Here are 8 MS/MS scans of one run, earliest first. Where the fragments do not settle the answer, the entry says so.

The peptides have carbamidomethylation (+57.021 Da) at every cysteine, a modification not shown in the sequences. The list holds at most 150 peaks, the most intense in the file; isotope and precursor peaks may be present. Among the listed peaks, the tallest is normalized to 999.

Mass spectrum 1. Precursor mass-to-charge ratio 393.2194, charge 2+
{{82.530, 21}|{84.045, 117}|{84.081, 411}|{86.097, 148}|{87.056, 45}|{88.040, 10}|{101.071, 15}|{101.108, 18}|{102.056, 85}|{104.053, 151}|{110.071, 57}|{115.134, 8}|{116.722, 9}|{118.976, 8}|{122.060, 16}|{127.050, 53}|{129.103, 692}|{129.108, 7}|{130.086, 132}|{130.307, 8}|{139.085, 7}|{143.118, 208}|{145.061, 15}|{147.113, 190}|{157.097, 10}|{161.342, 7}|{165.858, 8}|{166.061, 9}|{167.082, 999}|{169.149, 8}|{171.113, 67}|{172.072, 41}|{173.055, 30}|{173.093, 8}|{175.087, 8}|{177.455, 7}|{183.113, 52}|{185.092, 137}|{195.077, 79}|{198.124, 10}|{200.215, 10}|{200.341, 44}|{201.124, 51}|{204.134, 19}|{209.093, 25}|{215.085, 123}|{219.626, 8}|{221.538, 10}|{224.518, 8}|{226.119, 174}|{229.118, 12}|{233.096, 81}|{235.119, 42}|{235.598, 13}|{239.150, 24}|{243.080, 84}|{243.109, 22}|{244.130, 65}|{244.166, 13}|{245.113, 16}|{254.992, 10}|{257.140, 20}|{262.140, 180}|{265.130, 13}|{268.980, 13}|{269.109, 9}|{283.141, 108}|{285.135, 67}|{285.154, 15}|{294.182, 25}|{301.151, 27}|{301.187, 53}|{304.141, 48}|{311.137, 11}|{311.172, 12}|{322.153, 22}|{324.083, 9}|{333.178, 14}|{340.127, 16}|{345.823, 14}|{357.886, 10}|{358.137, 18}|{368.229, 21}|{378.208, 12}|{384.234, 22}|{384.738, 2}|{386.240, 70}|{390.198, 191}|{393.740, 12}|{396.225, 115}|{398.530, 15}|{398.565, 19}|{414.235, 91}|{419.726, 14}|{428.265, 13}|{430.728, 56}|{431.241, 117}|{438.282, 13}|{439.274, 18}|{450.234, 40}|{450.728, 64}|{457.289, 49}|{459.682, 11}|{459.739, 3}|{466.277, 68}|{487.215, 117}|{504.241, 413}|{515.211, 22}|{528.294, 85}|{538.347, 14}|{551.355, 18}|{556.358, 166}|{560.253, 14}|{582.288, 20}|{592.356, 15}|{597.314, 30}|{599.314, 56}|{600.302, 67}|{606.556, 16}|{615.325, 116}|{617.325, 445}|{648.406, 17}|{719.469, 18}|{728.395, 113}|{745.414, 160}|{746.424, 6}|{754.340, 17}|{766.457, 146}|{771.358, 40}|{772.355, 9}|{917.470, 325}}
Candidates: {"AVSPHFK": "highly likely"}
Modified residues: none
Share of listed intensity explained: 24%
Annotation:
84.081: immonium K-17
101.108: immonium K
110.071: immonium H
129.103: y1-18
130.086: y1-17
143.118: a2
147.113: y1
171.113: b2
294.182: y2
431.241: y3
528.294: y4
597.314: y5-18
615.325: y5

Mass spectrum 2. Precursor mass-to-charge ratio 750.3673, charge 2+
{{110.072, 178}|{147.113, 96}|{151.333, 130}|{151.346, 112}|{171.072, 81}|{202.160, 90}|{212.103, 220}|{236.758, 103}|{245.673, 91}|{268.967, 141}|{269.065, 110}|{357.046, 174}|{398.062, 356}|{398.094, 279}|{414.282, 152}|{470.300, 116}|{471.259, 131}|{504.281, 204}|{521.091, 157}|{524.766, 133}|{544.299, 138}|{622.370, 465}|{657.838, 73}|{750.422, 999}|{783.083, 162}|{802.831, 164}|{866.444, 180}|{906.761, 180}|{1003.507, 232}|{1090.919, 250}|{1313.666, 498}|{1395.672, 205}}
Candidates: {"GEPNVHDEPQHIK": "highly likely"}
Modified residues: none
Share of listed intensity explained: 25%
Annotation:
110.072: immonium H
147.113: y1
622.370: y5
866.444: y7
1003.507: y8
1313.666: y11

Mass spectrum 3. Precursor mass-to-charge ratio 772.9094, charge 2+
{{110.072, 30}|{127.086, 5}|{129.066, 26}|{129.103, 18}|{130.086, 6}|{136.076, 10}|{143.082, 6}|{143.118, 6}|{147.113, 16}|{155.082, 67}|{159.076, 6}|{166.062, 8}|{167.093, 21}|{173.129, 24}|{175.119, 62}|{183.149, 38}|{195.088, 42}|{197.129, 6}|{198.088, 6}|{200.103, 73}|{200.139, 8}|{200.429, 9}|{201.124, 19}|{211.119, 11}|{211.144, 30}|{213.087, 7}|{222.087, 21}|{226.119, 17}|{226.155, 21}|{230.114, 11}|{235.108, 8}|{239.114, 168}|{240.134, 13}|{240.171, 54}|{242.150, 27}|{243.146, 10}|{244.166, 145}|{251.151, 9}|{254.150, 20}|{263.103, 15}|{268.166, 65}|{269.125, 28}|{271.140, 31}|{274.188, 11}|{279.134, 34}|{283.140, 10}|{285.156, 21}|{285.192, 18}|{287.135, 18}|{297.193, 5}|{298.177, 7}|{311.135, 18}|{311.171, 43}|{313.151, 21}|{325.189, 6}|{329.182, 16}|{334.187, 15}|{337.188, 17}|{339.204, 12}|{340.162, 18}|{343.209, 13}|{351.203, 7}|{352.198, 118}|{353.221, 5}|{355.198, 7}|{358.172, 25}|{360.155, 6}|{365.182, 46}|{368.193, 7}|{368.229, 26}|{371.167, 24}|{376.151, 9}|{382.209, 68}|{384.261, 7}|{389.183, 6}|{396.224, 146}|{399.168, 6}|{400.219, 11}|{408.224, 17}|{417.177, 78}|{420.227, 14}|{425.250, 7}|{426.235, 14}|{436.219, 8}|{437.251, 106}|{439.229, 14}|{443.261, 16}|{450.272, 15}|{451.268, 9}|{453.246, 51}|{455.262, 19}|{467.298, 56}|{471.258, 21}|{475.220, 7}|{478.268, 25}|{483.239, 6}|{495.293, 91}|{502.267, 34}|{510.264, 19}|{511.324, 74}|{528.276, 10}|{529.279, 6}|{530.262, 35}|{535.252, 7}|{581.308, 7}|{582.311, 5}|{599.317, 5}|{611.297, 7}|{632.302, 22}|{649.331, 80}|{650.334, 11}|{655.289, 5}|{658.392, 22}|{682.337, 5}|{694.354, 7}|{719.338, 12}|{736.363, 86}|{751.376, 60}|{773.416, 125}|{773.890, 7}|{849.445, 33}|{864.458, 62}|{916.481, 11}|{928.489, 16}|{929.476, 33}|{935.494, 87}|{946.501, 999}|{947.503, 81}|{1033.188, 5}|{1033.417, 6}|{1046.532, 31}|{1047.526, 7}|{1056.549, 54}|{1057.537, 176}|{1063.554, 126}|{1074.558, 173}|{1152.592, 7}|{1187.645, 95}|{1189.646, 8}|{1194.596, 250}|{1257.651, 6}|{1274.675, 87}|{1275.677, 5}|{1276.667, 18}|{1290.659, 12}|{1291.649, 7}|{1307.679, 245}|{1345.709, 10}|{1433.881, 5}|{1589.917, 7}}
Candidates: {"GAAASLQPISPDYVR": "almost certain"}
Modified residues: none
Share of listed intensity explained: 47%
Annotation:
129.066: b2
136.076: immonium Y
143.082: int. AA
159.076: int. AS
173.129: int. SL-28
175.119: y1
183.149: int. PI-28
200.103: b3
201.124: int. SL
211.144: int. PI
213.087: int. PD
226.119: int. QP
230.114: int. AAS
242.150: int. LQ
243.146: a4
271.140: b4
274.188: y2
298.177: int. PIS
311.171: int. SLQ-18
329.182: int. SLQ
339.204: int. LQP
340.162: b5-18
358.172: b5
376.151: int. PDY
400.219: int. ASLQ
420.227: y3-17
426.235: int. SLQP
437.251: y3
443.261: a6
453.246: b6-18
471.258: b6
475.220: int. PDYV
535.252: y4-17
581.308: b7-18
582.311: b7-18 iso1
599.317: b7
632.302: y5-17
649.331: y5
650.334: y5 iso1
719.338: y6-17
736.363: y6
849.445: y7
928.489: y8-18
929.476: y8-17
946.501: y8
947.503: y8 iso1
1056.549: y9-18
1057.537: y9-17
1074.558: y9
1187.645: y10
1257.651: y11-17
1274.675: y11
1275.677: y11 iso1
1345.709: y12
Apparently also in the isolation window: THLMQAIGNEIYR, charge 2, m/z 773.39; its peaks: b2 239.114, b3 352.198, y3 451.268, b4 483.239, b5 611.297, b6 682.337, y5 694.354, y6 751.376, y7 864.458, y8 935.494, y9 1063.554, y10 1194.596, y11 1307.679

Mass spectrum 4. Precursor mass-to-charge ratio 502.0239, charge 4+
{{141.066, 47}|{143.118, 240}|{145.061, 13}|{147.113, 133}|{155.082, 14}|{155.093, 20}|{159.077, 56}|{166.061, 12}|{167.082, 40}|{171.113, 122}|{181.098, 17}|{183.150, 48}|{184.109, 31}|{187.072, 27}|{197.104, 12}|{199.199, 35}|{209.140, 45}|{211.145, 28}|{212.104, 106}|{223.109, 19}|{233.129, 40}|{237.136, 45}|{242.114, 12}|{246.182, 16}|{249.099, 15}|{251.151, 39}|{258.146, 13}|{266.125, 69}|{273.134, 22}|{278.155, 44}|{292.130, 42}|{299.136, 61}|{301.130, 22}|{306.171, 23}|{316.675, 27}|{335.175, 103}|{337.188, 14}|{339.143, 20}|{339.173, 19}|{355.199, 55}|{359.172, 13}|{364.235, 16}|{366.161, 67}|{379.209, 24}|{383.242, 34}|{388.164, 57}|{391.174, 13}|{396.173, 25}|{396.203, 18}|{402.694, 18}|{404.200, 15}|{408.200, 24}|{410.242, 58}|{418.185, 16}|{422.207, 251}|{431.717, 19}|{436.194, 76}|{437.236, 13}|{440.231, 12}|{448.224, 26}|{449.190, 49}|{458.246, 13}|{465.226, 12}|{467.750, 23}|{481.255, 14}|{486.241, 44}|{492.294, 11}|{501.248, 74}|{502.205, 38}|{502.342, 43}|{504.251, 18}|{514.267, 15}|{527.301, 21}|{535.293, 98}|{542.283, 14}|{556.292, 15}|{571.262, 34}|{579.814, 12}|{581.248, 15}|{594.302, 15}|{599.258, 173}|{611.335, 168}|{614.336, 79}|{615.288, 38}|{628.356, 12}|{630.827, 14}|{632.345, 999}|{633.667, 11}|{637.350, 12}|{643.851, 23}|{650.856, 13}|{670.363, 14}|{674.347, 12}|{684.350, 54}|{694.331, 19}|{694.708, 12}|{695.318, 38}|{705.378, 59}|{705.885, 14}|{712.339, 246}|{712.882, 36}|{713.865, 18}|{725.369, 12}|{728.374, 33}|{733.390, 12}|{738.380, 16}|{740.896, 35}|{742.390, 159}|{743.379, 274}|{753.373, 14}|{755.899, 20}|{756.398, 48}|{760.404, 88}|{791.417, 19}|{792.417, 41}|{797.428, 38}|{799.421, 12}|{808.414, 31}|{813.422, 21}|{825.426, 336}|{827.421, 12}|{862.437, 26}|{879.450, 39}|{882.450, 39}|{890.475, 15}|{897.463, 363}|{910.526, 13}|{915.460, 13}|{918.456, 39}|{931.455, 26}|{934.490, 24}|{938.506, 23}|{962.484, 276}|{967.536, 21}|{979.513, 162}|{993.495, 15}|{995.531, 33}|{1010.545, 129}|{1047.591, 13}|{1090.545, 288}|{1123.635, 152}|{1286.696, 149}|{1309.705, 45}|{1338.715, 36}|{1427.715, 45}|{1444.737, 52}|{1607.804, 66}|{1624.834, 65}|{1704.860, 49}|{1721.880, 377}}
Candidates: {"LGLPNSHYLIHQPLSGMK": "almost certain"}
Modified residues: none
Share of listed intensity explained: 61%
Annotation:
143.118: a2
145.061: int. SG
147.113: y1
171.113: b2
183.150: int. LP-28
184.109: int. PN-28
211.145: int. LP
212.104: int. PN
251.151: int. IH
258.146: int. LSG
266.125: int. HQ
273.134: int. HY-28
278.155: y2
299.136: int. PNS
301.130: int. HY
316.675: y6(2+)
335.175: y3
339.143: int. NSH
355.199: int. PLSG
364.235: int. LIH
379.209: int. IHQ
388.164: int. SHY
404.200: y4-18
422.207: y4
436.194: int. PNSH
440.231: y8-18(2+)
486.241: int. PLSGM
492.294: int. LIHQ
501.248: int. SHYL
502.205: int. NSHY
527.301: int. HYLI
535.293: y5
542.283: y14(3+)
599.258: int. PNSHY
614.336: y6-18
632.345: y6
643.851: y11(2+)
712.339: int. PNSHYL
742.390: y7-18
743.379: y7-17
755.899: y13(2+)
760.404: y7
879.450: y8-18
882.450: b8
897.463: y8
967.536: a9
995.531: b9
1010.545: y9
1123.635: y10
1286.696: y11
1607.804: y14-17
1624.834: y14
1704.860: y15-17
1721.880: y15

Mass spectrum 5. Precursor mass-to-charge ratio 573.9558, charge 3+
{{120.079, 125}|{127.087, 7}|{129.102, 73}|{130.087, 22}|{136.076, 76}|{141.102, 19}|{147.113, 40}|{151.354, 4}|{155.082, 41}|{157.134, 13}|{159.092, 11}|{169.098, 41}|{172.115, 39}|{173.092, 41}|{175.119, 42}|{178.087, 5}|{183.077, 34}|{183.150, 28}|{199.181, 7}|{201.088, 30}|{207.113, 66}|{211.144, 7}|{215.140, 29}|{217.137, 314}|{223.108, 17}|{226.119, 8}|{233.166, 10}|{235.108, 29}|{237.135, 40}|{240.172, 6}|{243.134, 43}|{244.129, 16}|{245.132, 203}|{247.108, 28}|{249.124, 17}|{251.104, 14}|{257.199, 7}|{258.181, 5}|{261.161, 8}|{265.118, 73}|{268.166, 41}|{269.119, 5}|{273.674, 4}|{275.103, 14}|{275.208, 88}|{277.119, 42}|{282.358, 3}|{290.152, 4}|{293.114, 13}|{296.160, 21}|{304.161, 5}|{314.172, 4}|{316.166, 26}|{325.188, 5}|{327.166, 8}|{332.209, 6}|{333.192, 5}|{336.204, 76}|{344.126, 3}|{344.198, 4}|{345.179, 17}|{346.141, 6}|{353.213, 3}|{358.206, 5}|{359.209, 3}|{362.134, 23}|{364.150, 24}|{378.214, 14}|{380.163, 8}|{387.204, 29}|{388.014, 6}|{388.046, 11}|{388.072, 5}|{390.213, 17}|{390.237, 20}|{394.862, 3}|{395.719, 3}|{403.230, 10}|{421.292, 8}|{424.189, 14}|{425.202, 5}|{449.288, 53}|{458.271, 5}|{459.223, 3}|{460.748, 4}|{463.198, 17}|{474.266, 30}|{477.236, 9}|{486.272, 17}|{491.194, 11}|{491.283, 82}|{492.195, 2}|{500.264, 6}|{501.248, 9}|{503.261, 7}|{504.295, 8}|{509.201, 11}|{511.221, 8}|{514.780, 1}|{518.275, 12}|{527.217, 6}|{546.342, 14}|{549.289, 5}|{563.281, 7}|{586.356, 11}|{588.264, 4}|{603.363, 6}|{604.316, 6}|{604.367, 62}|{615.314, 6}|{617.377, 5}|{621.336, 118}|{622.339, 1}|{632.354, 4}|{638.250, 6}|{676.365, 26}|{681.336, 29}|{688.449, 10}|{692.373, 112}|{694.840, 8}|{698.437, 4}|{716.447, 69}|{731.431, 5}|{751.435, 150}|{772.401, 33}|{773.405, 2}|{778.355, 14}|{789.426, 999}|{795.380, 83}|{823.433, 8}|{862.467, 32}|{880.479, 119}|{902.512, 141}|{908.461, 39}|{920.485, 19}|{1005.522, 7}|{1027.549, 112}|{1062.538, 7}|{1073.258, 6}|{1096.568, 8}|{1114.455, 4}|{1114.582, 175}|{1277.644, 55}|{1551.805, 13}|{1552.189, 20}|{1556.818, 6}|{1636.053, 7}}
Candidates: {"EAIEYSFEFLTDKK": "almost certain"}
Modified residues: none
Share of listed intensity explained: 29%
Annotation:
120.079: immonium F
129.102: y1-18
130.087: y1-17
136.076: immonium Y
147.113: y1
173.092: a2
183.077: b2-18
201.088: b2
257.199: y2-18
258.181: y2-17
275.208: y2
296.160: b3-18
314.172: b3
327.166: int. TDK-18
345.179: int. TDK
346.141: int. SFE-18
364.150: int. SFE
390.237: y3
424.189: int. FEF
425.202: b4-18
477.236: int. AIEY
491.283: y4
511.221: int. SFEF
527.217: int. EYSF
586.356: y5-18
588.264: b5-18
604.367: y5
694.840: y11-18(2+)
751.435: y6
862.467: y7-18
880.479: y7
1027.549: y8
1096.568: y9-18
1114.582: y9
1277.644: y10
Apparently also in the isolation window: VHVLPLGPLNYQGWK, charge 3, m/z 574.32; its peaks: b2 237.135, y2 333.192, b3 336.204, y3 390.213, b4 449.288, y4 518.275, b5 546.342, y5 681.336, b7 716.447, y6 795.380, y7 908.461, y8 1005.522, y9 1062.538

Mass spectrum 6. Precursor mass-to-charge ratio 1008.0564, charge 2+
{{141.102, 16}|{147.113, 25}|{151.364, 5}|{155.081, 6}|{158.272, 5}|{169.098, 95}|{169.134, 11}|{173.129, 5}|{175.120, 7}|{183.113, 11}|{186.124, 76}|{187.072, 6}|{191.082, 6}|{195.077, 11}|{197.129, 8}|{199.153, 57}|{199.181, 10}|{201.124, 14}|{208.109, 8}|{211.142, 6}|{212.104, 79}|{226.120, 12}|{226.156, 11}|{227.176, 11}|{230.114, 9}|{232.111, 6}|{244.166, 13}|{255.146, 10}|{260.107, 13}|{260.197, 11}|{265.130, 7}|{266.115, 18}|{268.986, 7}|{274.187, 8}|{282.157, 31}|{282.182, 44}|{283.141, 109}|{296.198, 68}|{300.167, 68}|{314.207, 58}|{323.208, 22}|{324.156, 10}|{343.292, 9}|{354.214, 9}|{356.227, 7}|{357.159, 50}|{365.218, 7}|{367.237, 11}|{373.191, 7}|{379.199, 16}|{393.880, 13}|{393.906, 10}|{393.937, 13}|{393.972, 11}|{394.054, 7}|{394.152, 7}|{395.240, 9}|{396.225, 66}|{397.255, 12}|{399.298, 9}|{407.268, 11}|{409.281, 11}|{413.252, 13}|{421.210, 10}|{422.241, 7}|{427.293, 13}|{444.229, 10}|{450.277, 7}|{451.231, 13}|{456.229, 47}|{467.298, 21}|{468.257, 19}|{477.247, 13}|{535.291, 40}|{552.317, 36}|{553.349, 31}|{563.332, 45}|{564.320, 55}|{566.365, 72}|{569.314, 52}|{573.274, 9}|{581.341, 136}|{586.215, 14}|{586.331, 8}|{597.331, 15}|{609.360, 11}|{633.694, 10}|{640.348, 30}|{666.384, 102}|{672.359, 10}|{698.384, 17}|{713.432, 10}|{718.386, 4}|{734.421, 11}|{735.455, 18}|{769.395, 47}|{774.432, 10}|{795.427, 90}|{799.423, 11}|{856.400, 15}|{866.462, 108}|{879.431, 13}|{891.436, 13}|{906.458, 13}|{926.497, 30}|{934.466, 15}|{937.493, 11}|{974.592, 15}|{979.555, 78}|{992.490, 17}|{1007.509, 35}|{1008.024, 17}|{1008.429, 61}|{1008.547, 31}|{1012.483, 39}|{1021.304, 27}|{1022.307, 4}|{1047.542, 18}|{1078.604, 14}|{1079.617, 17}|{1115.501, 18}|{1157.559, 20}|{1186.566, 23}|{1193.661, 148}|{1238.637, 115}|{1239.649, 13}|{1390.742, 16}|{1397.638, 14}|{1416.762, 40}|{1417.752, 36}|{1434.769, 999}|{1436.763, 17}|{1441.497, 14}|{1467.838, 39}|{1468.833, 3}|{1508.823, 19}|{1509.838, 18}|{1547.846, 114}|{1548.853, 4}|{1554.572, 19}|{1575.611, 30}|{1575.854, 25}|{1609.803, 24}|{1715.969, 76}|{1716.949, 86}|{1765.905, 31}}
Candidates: {"GKNPALPVCVLAEGTTFLK": "almost certain"}
Modified residues: only the fixed ones
Share of listed intensity explained: 59%
Annotation:
147.113: y1
169.098: b2-17
169.134: int. PV-28
186.124: b2
187.072: int. EG
197.129: int. PV
211.142: int. LP
212.104: int. NP
232.111: int. VC-28
260.107: int. VC
260.197: y2
282.157: b3-18
282.182: int. PAL
283.141: b3-17
300.167: b3
357.159: int. PVC
373.191: int. CVL
396.225: int. NPAL
407.268: y3
444.229: int. CVLA
451.231: b5-17
456.229: int. PVCV
468.257: b5
553.349: a6
563.332: b6-18
564.320: b6-17
569.314: int. PVCVL
581.341: b6
609.360: y5
640.348: int. PVCVLA
666.384: y6
774.432: y14(2+)
795.427: y7
866.462: y8
926.497: b18-17(2+)
937.493: b9
979.555: y9
1238.637: y11
1239.649: y11 iso1
1416.762: y13-18
1434.769: y13
1547.846: y14
1548.853: y14 iso1

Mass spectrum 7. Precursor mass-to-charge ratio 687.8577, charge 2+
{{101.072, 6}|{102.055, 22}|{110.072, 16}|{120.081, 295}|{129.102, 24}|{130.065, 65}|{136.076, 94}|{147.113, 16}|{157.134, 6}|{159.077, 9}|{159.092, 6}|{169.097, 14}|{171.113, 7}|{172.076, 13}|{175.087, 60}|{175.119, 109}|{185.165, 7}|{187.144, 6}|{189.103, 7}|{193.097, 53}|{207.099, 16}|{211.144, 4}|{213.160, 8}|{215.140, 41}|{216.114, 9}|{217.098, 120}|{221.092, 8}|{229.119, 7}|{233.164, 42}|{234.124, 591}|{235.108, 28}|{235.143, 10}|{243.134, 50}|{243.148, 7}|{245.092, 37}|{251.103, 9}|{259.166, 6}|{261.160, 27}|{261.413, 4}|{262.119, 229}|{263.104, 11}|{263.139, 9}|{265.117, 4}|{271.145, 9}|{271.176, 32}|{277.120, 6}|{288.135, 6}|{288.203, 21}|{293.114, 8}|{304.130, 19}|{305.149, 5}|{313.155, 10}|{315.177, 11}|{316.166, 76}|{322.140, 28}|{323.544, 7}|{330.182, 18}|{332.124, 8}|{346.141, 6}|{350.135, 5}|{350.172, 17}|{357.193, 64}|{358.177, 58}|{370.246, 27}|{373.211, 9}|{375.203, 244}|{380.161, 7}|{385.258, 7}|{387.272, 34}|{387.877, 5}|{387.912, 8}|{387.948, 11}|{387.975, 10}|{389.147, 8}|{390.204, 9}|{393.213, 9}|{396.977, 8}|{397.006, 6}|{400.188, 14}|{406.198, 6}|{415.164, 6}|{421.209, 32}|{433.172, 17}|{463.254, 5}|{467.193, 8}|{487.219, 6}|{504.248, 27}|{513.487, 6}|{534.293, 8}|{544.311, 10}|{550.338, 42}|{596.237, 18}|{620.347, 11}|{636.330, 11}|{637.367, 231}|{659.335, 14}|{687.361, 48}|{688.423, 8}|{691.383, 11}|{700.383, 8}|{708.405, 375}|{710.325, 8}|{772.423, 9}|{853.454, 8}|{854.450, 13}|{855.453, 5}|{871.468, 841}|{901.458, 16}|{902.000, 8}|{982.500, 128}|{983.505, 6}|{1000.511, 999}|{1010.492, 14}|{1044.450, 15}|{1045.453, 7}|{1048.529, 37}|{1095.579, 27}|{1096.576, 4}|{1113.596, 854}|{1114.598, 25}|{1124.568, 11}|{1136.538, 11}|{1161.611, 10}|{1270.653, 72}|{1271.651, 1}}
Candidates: {"NFLEYASYVIR": "more likely than not", "NFIEYASYVIR": "less likely"}
These differ only by I and L, which have the same mass.
Annotation, taking the likeliest candidate:
102.055: immonium E
120.081: immonium F
136.076: immonium Y
159.077: int. AS
175.119: y1
185.165: int. VI-28
213.160: int. VI
215.140: int. LE-28
233.164: int. FL-28
234.124: a2
235.108: int. YA
235.143: int. YV-28
243.134: int. LE
245.092: b2-17
251.103: int. SY
261.160: int. FL
262.119: b2
263.139: int. YV
265.117: int. EY-28
271.176: y2-17
288.203: y2
293.114: int. EY
304.130: int. YAS-18
322.140: int. YAS
350.172: int. SYV
357.193: b3-18
358.177: b3-17
370.246: y3-17
375.203: b3
387.272: y3
390.204: int. FLE
406.198: int. LEY
421.209: int. ASYV
463.254: int. SYVI
487.219: b4-17
504.248: b4
550.338: y4
620.347: y5-17
637.367: y5
691.383: y6-17
708.405: y6
853.454: y7-18
871.468: y7
982.500: y8-18
983.505: y8-18 iso1
1000.511: y8
1095.579: y9-18
1096.576: y9-18 iso1
1113.596: y9
1114.598: y9 iso1

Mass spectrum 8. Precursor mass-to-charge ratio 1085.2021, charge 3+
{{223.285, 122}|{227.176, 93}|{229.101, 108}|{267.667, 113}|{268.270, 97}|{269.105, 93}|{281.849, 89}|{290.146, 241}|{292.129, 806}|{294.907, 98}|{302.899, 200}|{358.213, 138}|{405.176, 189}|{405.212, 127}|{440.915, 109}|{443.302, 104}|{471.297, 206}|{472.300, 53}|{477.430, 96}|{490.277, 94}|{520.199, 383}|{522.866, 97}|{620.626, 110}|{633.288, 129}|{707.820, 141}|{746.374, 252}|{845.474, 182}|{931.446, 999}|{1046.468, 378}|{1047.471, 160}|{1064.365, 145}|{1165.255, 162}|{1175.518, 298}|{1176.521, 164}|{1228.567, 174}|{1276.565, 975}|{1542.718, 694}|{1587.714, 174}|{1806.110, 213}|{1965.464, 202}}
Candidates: {"YQIPLFIVENGFGAVDTLTEDGQILDDDR": "highly likely"}
Modified residues: none
Share of listed intensity explained: 63%
Annotation:
227.176: int. IL
290.146: y2
292.129: b2
358.213: int. PLF
405.176: y3
405.212: b3
471.297: int. IPLF
472.300: int. IPLF iso1
520.199: y4
633.288: y5
746.374: y6
931.446: y8
1046.468: y9
1047.471: y9 iso1
1175.518: y10
1176.521: y10 iso1
1276.565: y11
1587.714: y14-18

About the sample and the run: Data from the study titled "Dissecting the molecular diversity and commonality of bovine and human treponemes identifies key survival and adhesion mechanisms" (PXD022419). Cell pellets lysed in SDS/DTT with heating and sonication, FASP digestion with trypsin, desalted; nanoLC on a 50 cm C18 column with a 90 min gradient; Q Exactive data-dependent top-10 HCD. Sample details: organism: Treponema phagedenis; material: cell pellet. Digestion: trypsin. MS/MS acquired on Q Exactive.